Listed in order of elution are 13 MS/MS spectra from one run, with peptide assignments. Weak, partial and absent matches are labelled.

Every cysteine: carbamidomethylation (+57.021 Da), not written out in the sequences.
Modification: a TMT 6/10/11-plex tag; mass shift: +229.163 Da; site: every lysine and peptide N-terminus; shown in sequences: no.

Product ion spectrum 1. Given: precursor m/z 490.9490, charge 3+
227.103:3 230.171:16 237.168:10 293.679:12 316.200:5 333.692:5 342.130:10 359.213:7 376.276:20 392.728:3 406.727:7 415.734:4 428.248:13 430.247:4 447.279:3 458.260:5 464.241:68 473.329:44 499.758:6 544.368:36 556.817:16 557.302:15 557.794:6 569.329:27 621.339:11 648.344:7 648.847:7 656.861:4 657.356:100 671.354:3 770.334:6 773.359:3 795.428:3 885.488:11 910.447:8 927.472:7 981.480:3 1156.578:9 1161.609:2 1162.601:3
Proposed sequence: EARPEDAPK
Conf.: 99%
Ion assignments:
y1	376.28
y2	473.33
y2++	237.17
y3	544.37
y6	885.49
y8++	556.82
b1	359.21
b2	430.25
b3++	293.68
b5++	406.73
b6	927.47
b6++	464.24
b7++	499.76
b3-NH3	569.33
b4-NH3++	333.69
b6-NH3	910.45
b7-NH3	981.48
int PE	227.10
int PED	342.13
tag ion	230.17

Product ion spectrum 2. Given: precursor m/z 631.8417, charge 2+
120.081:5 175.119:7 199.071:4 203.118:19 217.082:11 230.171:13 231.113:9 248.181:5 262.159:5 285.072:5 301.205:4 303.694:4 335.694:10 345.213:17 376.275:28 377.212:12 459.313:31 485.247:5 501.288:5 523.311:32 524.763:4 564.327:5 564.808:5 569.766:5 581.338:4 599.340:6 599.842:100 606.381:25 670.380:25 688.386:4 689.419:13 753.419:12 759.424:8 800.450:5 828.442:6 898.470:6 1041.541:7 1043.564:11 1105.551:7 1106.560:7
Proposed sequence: AAEVGGNM[+15.9949]LR
Conf.: 90%
Ion assignments:
y1	175.12
b1	301.21
b3	501.29
b7	828.44
y9-CH4SO	898.47
a7	800.45
p-CH4SO++	599.84
tag ion	230.17

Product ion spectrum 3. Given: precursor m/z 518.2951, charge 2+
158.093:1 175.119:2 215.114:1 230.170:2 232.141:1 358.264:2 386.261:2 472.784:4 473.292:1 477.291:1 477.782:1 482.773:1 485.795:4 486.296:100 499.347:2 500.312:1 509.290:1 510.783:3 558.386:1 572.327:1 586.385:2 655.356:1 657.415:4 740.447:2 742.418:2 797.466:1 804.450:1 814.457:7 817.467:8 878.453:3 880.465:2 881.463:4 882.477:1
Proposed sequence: GVLSAM[+15.9949]GR
Conf.: 90%
Ion assignments:
y1	175.12
y2	232.14
b2	386.26
b3	499.35
b5	657.42
b6	804.45
y1-NH3	158.09
y2-NH3	215.11
b6-CH4SO	740.45
a2	358.26
p-CH4SO++	486.30
p-H2O++	509.29
tag ion	230.17

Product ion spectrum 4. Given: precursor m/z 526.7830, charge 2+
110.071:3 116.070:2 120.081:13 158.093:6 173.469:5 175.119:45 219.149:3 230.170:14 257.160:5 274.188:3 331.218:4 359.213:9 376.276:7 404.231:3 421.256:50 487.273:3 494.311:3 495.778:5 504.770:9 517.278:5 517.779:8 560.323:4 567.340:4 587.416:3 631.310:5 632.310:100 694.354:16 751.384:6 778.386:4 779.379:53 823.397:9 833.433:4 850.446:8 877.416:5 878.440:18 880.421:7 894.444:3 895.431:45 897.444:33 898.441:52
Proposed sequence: EGTDFVR
Conf.: 95%
Ion assignments:
y1	175.12
y2	274.19
y3	421.26
y6	694.35
b1	359.21
b3	517.28
b4	632.31
b5	779.38
b6	878.44
y1-NH3	158.09
y2-NH3	257.16
y3-NH3	404.23
a1	331.22
a5	751.38
a6	850.45
p-H2O++	517.78
Imm-F	120.08
tag ion	230.17

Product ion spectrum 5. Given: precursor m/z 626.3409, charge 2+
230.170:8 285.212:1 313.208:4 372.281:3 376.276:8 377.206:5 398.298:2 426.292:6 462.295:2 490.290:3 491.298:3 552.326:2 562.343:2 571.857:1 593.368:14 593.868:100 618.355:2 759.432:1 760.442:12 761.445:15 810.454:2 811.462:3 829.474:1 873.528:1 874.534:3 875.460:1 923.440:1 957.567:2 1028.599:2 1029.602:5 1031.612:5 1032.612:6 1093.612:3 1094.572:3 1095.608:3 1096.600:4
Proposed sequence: VGPCTAVYR
Conf.: 60%
Ion assignments:
y8	923.44
tag ion	230.17

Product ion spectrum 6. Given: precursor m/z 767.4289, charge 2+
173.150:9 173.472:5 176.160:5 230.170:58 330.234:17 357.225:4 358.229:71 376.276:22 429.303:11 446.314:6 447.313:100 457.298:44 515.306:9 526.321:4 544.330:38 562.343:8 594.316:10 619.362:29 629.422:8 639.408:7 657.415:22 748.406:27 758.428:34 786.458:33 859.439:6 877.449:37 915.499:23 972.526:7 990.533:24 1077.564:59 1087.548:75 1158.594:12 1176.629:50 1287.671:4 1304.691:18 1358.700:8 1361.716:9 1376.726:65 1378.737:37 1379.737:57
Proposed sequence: QVSIEEGDAK
Conf.: 99%
Ion assignments:
y1	376.28
y2	447.31
y3	562.34
y4	619.36
y5	748.41
y6	877.45
y7	990.53
y8	1077.56
y9	1176.63
b1	358.23
b2	457.30
b3	544.33
b4	657.42
b5	786.46
b6	915.50
b7	972.53
b8	1087.55
b9	1158.59
y6-H2O	859.44
b3-H2O	526.32
b4-H2O	639.41
a1	330.23
a2	429.30
a4	629.42
p-H2O++	758.43
tag ion	230.17

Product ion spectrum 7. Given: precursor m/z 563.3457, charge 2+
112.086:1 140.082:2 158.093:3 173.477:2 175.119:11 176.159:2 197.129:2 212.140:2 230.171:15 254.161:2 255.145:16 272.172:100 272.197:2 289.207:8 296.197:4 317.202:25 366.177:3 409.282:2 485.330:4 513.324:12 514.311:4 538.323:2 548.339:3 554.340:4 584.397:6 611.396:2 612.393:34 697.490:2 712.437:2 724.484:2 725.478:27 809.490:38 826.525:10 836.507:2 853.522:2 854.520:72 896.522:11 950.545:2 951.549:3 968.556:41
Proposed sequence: SPVVIEPR
Conf.: 99%
Ion assignments:
y1	175.12
y2	272.17
y6	712.44
y7	809.49
b1	317.20
b3	513.32
b4	612.39
b5	725.48
b6	854.52
y1-NH3	158.09
y2-H2O	254.16
y2-NH3	255.15
b6-H2O	836.51
a1	289.21
a3	485.33
a4	584.40
a6	826.53
p-H2O++	554.34
int PV	197.13
int PVV	296.20
int PVVI	409.28
int PVVIE	538.32
Imm-R-NH3	112.09
tag ion	230.17

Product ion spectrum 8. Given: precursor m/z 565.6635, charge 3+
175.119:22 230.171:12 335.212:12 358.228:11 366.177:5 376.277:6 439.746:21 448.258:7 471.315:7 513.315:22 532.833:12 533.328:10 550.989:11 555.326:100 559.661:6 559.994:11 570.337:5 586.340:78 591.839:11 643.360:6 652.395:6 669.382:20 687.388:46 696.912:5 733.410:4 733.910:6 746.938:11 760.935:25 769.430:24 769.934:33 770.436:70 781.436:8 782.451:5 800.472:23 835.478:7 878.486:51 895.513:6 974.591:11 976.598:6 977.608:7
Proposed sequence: QLDTLPERPLQR
Conf.: 99%
Ion assignments:
y1	175.12
y4	513.32
y5++	335.21
y7	895.51
y7++	448.26
y9++	555.33
y11++	669.38
b1	358.23
b2	471.32
b3	586.34
b4	687.39
b5	800.47
b8++	591.84
b10++	696.91
b11++	760.94
y5-NH3	652.40
y6-NH3	781.44
y7-NH3	878.49
y7-NH3++	439.75
p-H2O+++	559.66
p-NH3+++	559.99
tag ion	230.17

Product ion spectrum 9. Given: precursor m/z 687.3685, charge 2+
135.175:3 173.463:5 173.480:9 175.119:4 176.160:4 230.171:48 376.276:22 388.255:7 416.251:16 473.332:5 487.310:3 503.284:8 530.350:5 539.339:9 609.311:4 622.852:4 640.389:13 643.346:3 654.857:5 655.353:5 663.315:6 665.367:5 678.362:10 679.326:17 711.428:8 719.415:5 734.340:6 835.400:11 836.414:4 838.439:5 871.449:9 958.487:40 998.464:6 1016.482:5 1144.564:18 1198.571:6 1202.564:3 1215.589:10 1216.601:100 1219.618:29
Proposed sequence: WSCATYK
Conf.: 99%
Ion assignments:
y1	376.28
y2	539.34
y3	640.39
y4	711.43
y5	871.45
y6	958.49
b1	416.25
b2	503.28
b3	663.32
b5	835.40
b6	998.46
a1	388.26
p-H2O++	678.36
tag ion	230.17

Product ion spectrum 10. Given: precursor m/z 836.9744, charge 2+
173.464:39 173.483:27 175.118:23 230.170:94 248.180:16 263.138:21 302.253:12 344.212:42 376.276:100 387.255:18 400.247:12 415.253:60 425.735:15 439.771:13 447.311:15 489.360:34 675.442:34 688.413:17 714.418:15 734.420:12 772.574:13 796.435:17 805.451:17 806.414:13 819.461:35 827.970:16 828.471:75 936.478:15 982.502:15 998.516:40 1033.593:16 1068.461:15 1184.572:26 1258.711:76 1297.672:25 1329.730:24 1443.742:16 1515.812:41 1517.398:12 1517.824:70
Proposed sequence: NAPQTQEWLK
Conf.: 99%
Ion assignments:
y1	376.28
y2	489.36
y3	675.44
y6	1033.59
y8	1258.71
y9	1329.73
b1	344.21
b2	415.25
b7	998.52
b8	1184.57
b9	1297.67
a2	387.26
p-H2O++	827.97
p-NH3++	828.47
tag ion	230.17

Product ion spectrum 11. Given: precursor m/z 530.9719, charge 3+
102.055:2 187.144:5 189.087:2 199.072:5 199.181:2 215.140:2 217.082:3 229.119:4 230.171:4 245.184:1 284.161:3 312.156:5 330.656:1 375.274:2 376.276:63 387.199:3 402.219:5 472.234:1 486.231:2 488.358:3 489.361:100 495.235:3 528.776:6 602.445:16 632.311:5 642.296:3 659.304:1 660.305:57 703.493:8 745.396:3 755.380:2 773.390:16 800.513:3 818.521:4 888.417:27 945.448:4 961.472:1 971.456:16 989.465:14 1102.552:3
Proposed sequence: GDEELDTLIK
Conf.: 99%
Ion assignments:
y1	376.28
y2	489.36
y2++	245.18
y3	602.45
y4	703.49
y5	818.52
b2	402.22
b4	660.31
b5	773.39
b6	888.42
b7	989.47
b8	1102.55
y5-H2O	800.51
b4-H2O	642.30
b5-H2O	755.38
b7-H2O	971.46
a4	632.31
a5	745.40
a7	961.47
int TL-CO	187.14
int DT-CO	189.09
int DT-H2O	199.07
int TL	215.14
int DT	217.08
int LD	229.12
Imm-E	102.06
tag ion	230.17

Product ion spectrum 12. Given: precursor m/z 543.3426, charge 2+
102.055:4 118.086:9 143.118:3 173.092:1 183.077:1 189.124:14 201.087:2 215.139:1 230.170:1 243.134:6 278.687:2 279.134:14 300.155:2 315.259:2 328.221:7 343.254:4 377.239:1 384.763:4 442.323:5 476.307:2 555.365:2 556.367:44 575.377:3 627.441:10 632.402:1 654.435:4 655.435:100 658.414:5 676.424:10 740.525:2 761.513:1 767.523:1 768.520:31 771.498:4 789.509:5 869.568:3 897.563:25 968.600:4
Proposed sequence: IVNVLEAV
Conf.: 99%
Ion assignments:
y1	118.09
y2	189.12
b1	343.25
b2	442.32
b3	556.37
b4	655.44
b5	768.52
b6	897.56
b7	968.60
y3-H2O	300.16
a1	315.26
a4	627.44
a5	740.53
a6	869.57
int EA-CO	173.09
int EA-H2O	183.08
int EA	201.09
int LE-CO	215.14
int LE	243.13
Imm-E	102.06
tag ion	230.17

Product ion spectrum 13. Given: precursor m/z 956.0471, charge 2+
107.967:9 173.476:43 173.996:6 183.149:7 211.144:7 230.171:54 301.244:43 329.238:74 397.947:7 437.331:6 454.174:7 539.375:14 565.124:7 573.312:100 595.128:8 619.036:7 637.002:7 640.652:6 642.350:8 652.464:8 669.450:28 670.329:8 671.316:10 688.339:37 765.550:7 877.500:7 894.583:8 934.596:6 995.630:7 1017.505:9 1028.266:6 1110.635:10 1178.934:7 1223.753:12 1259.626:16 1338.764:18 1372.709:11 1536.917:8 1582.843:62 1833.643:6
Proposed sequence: VPILLETIDDLGNNR
Conf.: 90%
Ion assignments:
y5	573.31
y6	688.34
y9	1017.51
y11	1259.63
y12	1372.71
y14	1582.84
b1	329.24
b3	539.38
b4	652.46
b5	765.55
b6	894.58
b7	995.63
b9	1223.75
b10	1338.76
y6-H2O	670.33
y6-NH3	671.32
a1	301.24
int PI-CO	183.15
int PI	211.14
tag ion	230.17

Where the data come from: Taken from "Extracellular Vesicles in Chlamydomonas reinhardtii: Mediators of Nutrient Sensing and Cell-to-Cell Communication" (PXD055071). Species of origin: Chlamydomonas reinhardtii. Conditions of this sample: material: extracellular vesicles from culture medium. Protease: trypsin. Peptides were fragmented with HCD and the spectra were recorded on Orbitrap Fusion.